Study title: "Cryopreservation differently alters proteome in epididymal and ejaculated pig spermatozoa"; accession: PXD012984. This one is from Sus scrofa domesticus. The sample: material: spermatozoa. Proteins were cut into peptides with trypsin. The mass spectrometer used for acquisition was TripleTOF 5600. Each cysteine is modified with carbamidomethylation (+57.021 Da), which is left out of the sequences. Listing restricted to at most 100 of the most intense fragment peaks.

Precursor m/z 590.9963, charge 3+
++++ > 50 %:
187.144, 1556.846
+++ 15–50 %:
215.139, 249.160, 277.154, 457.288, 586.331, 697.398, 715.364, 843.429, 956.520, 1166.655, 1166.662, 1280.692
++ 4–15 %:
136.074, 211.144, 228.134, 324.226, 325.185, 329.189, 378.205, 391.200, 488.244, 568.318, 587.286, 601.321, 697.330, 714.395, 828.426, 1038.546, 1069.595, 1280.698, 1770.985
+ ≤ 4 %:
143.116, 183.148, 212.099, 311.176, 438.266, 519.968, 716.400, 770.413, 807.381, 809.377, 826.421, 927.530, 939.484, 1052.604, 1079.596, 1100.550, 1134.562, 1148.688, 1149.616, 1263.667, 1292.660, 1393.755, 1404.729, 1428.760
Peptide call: TIYLNPLLQEEPGRK, 99%
Elemental formula: C80H131N21O24
Calculated mass: 1769.9676 Da
Precursor mass error: -0.3 ppm
Share of listed intensity explained: 81%
Bonds covered: 10 of 14
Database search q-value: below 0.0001
Residues the ladder does not order: T1-I2, P12-K15
Labelled peaks: 136.07 = Imm-Y; 183.15 = internal-PL-CO; 187.14 = a(2); 211.14 = internal-PL; 215.14 = b(2); 228.13 = internal-LN; 249.16 = internal-IY-CO; 277.15 = internal-IY; 324.23 = internal-PLL; 325.19 = internal-LNP; 378.21 = b(3); 391.20 = internal-YLN; 457.29 = y(4); 568.32 = y(5)-H2O; 586.33 = y(5); 697.40 = y(12)++; 715.36 = y(6); 770.41 = y(13)-NH3++; 826.42 = y(7)-NH3; 843.43 = y(7); 939.48 = y(8)-NH3; 956.52 = y(8); 1069.60 = y(9); 1149.62 = y(10)-NH3; 1166.66 = y(10); 1263.67 = y(11)-NH3; 1280.70 = y(11); 1393.76 = y(12); 1556.85 = y(13); 1770.99 = precursor